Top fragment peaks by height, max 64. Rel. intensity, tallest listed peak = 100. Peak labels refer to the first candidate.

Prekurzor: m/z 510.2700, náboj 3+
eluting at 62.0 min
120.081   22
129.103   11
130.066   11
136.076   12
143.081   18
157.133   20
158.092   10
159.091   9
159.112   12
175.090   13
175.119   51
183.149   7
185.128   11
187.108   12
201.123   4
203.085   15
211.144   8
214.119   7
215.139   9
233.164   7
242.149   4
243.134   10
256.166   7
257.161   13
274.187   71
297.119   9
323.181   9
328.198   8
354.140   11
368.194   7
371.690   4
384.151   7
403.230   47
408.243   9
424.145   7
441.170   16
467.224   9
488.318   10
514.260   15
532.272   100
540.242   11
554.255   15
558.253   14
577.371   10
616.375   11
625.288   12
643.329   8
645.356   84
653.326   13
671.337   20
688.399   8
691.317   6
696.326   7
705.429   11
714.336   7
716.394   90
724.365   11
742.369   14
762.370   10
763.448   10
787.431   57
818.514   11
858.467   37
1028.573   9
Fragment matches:
175.119	y1 +R
274.187	y2 +V
403.230	y3 +E
532.272	y4 +E
645.356	y5 +L
323.181	y5(2+)
716.394	y6 +A
787.431	y7 +A
858.467	y8 +A
1028.573	y10 +GL
187.108	b2 +VS
558.253	b7
671.337	b8 +L
742.369	b9 +A
158.092	y1-NH3
257.161	y2-NH3
514.260	y4-H2O
540.242	b7-H2O
653.326	b8-H2O
724.365	b9-H2O
159.112	a2
143.081	internal AA
157.133	internal LA-CO
185.128	internal LA
214.119	internal AAA
215.139	internal LE-CO
242.149	internal AGL
243.134	internal LE
256.166	internal LAA
Peptide call: VSEGGAGLAAALEEVR [99%]
Formula: C64H109N19O24
Precursor error: -0.7 ppm
Share of listed intensity explained: 70%
Backbone bonds with an ion: 11 of 15
Source protein: Glutamate synthase [NADPH] large chain (gltB, P96218)
Protein positions: 601-616
Precursor neutral mass: 1527.788 Da

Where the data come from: The origin of the sample is Mycobacterium tuberculosis TBR27. Membrane domains of Mycobacterium tuberculosis were separated by sucrose density gradient into the inner membrane domain (IMD) and the conventional plasma membrane-cell wall fraction (PM-CW). Proteomes were compared in biological triplicates. A separate IP experiment used PyrD-HA to purify IMD vesicles, with wild-type as negative control. Sample conditions: material: inner membrane domain fraction; medium: Middlebrook 7H9 with OADC. The protease used was trypsin. Data acquired on Q Exactive.